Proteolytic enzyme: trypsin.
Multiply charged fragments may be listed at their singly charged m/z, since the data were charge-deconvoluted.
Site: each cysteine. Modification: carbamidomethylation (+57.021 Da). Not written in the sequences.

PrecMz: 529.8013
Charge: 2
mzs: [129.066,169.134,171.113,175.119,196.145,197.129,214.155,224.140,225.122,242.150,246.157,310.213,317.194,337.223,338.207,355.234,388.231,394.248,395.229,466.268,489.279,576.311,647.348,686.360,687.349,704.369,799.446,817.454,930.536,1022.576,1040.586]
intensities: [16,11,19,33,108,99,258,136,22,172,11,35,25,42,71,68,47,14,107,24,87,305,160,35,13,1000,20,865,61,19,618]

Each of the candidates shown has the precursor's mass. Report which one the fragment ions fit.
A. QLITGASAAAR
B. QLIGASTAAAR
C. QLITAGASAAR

B
b and y ions with a match: 9 for A, 12 for B and 8 for C.

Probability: 99%
Peaks accounted for:
- 129.066: int GA
- 171.113: int IG
- 175.119: y1+
- 214.155: a2+
- 224.140: b2-H2O+
- 225.122: b2-NH3+
- 242.150: b2+
- 246.157: y2+
- 317.194: y3+
- 337.223: b3-H2O+
- 338.207: b3-NH3+
- 355.234: b3+
- 388.231: y4+
- 394.248: b4-H2O+
- 395.229: b4-NH3+
- 466.268: b5-NH3+
- 489.279: y5+
- 576.311: y6+
- 647.348: y7+
- 686.360: y8-H2O+
- 687.349: y8-NH3+
- 704.369: y8+
- 799.446: y9-H2O+
- 817.454: y9+
- 930.536: y10+